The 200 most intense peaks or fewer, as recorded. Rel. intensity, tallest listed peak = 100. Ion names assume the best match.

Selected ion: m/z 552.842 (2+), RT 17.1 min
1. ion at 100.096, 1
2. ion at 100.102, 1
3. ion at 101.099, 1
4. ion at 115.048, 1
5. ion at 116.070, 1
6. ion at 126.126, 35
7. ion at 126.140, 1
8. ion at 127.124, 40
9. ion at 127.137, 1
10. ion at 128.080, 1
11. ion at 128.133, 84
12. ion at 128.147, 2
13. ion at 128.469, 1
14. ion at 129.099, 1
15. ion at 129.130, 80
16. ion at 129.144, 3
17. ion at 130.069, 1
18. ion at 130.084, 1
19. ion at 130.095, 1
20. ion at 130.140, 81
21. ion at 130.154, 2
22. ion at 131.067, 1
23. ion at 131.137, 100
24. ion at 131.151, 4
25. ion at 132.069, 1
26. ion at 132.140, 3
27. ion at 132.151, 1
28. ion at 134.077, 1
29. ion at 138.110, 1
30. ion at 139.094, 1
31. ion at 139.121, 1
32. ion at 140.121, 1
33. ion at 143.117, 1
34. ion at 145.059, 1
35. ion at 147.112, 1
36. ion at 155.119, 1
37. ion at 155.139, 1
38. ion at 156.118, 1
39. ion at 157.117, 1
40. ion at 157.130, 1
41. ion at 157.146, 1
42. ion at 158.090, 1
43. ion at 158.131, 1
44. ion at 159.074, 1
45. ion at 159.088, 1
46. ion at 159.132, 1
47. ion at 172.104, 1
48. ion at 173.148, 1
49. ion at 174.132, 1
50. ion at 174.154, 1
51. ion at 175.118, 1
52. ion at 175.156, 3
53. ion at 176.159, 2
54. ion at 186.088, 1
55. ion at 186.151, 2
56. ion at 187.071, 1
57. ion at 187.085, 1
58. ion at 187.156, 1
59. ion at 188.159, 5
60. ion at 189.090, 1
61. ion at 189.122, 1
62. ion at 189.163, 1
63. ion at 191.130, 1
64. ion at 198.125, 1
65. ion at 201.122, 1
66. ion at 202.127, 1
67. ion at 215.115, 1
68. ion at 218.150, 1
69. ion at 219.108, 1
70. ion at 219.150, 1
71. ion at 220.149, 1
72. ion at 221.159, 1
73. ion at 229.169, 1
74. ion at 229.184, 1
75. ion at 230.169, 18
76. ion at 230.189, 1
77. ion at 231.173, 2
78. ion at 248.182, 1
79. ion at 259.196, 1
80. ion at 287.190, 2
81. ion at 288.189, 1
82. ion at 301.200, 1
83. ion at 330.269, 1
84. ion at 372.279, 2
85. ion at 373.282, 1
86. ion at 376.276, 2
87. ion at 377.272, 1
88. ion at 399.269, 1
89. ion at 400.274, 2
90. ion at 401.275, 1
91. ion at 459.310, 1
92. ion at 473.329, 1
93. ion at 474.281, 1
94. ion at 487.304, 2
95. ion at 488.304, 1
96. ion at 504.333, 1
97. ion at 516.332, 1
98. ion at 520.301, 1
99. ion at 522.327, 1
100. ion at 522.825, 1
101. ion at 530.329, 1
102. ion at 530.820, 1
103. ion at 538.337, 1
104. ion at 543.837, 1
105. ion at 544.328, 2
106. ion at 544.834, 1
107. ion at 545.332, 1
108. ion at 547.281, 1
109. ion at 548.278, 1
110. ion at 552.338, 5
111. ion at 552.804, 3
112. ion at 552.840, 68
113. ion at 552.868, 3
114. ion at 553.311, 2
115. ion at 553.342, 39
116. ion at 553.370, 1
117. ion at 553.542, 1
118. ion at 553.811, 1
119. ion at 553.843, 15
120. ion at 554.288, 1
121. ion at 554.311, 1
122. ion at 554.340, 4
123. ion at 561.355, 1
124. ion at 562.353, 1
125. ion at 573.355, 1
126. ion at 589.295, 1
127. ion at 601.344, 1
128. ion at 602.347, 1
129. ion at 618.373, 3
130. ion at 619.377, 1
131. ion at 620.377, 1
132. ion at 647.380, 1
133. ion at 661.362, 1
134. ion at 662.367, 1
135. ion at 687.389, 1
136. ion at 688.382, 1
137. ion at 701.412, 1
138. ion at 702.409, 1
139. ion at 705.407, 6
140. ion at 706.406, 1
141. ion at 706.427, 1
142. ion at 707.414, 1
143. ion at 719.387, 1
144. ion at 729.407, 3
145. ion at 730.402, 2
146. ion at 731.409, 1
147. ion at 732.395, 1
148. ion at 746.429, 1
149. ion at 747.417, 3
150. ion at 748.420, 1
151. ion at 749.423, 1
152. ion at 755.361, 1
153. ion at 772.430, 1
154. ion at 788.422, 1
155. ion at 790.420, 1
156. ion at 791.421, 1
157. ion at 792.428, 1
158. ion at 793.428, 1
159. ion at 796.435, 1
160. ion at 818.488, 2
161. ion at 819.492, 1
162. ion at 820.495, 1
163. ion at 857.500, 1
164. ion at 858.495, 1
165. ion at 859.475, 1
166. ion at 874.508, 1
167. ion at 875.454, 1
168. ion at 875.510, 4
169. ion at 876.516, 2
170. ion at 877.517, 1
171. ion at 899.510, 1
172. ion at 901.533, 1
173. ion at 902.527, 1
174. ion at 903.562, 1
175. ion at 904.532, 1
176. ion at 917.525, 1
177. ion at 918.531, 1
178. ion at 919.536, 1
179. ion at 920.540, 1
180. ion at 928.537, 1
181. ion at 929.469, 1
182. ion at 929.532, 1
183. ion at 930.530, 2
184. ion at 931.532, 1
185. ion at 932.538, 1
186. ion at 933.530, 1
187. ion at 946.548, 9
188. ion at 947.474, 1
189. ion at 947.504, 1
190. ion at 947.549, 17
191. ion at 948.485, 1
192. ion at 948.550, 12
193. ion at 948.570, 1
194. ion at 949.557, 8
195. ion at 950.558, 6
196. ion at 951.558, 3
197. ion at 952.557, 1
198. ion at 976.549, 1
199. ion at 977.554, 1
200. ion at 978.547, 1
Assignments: 376.276 y1+, 504.333 y2+, 561.355 y3+, 618.373 y4+, 705.407 y5+, 818.488 y6+, 287.190 b1+, 400.274 b2+, 487.304 b3+, 544.328 b4+, 601.344 b5+, 729.407 b6+, 687.389 y5-H2O+, 688.382 y5-NH3+, 259.196 a1+, 372.279 a2+, 459.310 a3+, 516.332 a4+, 573.355 a5+, 701.412 a6+, 543.837 p-H2O++, 552.840 p++, 230.169 whole tag, 126.126 tag reporter, 127.124 tag reporter, 127.137 tag reporter, 128.133 tag reporter, 129.130 tag reporter, 129.144 tag reporter, 130.140 tag reporter, 131.137 tag reporter, 131.151 tag reporter, 132.140 tag reporter M+1, 231.173 whole tag M+1, 373.282 a2+ M+1, 401.275 b2+ M+1, 488.304 b3+ M+1, 545.332 b4+ M+1, 553.342 p++ M+1, 562.353 y3+ M+1, 602.347 b5+ M+1, 619.377 y4+ M+1, 620.377 y4+ M+2, 706.406 y5+ M+1, 707.414 y5+ M+2, 819.492 y6+ M+1, 820.495 y6+ M+2
Putative peptide: (+229.16)-GLSGGQK(+229.16)
Est. probability: 0.50
Other candidates: (+229.16)-GISGGQK(+229.16) (0.50)
Leucine and isoleucine cannot be told apart here.

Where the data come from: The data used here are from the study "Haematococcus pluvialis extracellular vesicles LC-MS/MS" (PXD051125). Experimental condition: organism: Haematococcus pluvialis; material: extracellular vesicles from culture medium; treatment: high light (350 µmol/m2/s) and sodium acetate (45 mM) stress; extract: exosome protein extraction kit, tryptic peptides; method: TMT labelling, HPLC fractionation, LC-MS/MS. The digest was prepared with trypsin.